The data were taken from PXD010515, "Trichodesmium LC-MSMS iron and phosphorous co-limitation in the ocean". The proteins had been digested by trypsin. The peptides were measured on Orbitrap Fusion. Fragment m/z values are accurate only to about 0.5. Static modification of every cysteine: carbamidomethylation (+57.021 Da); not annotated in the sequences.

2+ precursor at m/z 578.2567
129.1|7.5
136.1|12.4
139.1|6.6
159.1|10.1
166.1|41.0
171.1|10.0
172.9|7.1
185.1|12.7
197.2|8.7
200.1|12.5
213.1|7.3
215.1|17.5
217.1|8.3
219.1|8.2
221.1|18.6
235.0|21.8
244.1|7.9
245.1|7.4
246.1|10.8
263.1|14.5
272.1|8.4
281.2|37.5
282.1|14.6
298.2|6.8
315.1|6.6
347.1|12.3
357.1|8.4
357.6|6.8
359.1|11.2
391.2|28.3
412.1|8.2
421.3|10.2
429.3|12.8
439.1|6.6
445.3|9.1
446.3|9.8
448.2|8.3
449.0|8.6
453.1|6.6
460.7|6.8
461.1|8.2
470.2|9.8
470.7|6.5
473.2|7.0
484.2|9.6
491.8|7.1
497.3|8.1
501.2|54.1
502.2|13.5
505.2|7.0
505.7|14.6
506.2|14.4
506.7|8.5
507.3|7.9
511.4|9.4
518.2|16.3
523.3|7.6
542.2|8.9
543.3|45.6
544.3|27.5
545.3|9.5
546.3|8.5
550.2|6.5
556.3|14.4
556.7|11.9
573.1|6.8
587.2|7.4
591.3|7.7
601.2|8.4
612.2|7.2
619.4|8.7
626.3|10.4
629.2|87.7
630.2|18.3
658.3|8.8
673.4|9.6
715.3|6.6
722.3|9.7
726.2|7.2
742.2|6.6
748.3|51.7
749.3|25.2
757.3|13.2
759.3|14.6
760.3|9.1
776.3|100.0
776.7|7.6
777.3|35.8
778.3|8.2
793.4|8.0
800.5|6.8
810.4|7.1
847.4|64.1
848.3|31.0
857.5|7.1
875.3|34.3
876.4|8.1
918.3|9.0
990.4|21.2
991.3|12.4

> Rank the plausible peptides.
DRNDQFVDF
Estimated confidence: 99%

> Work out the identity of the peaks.
ion	m/z
y1	166.1
y2	281.2
b2	272.1
b4	501.2
b5	629.2
b6	776.3
b7	875.3
b8	990.4
b5-NH3	612.2
b6-NH3	759.3
a2	244.1
a4	473.2
b4 isotope	502.2
b5 isotope	630.2
b6-NH3 isotope	760.3
b7 isotope	876.4
b8 isotope	991.3

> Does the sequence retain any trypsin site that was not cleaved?
Cleavage was missed after R2, for a total of 1.

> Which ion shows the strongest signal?
m/z 776.3: b6, the first 6 residues (DRNDQF), charge 1+.